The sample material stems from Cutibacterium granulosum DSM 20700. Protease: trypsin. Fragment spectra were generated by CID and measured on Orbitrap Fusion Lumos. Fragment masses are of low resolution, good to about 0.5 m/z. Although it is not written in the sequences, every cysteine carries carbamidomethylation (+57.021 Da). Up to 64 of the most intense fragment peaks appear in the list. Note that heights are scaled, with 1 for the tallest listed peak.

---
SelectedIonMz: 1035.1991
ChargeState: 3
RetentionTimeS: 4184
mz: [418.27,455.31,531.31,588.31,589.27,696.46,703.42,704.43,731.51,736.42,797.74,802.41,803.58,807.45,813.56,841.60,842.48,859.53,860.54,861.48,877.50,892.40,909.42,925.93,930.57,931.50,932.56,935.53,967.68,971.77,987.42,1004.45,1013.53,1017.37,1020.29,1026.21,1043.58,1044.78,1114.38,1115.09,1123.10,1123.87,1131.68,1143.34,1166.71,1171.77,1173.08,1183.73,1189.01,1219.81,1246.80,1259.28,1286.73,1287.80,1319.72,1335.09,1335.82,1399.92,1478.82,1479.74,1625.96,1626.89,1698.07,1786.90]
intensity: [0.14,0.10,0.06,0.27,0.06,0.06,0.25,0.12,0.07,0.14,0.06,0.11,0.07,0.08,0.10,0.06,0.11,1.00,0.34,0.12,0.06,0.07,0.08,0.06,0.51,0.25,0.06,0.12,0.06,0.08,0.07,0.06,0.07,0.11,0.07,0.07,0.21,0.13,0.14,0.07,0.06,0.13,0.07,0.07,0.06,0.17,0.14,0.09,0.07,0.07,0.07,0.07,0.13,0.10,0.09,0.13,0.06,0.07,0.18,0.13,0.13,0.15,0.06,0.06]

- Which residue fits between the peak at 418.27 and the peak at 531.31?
  Gap of 113.04 observed, consistent with residue mass 113.08 for leucine or isoleucine (L/I).

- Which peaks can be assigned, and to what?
  418.27 (y3 +GWR), 531.31 (y4 +I), 588.31 (y5 +G), 703.42 (y6 +D), 802.41 (y7 +V), 859.53 (y8 +G), 930.57 (y9 +A), 1043.58 (y10 +L), 1171.77 (y12 +GA), 1286.73 (y13 +D), 1399.92 (y14 +L), 1625.96 (y16 +PE), 813.56 (y16^2), 877.50 (b8), 1219.81 (b12), 1478.82 (b15 +STA), 909.42 (b18^2 +PEL), 1123.10 (b23^2), 842.48 (y8-17), 1131.68 (b11-17), 1114.38 (y23^2 or b23-18^2), 589.27 (y5 M+1), 803.58 (y7 M+1), 860.54 (y8 M+1), 931.50 (y9 M+1), 1287.80 (y13 M+1), 1479.74 (b15 M+1), 1626.89 (y16 M+1)

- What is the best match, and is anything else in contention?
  {"GEKFTVNTLTGASTAPELDGALAGVDGIGWR": 0.99}

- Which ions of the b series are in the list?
  b8, b12, b15, b18 and b23.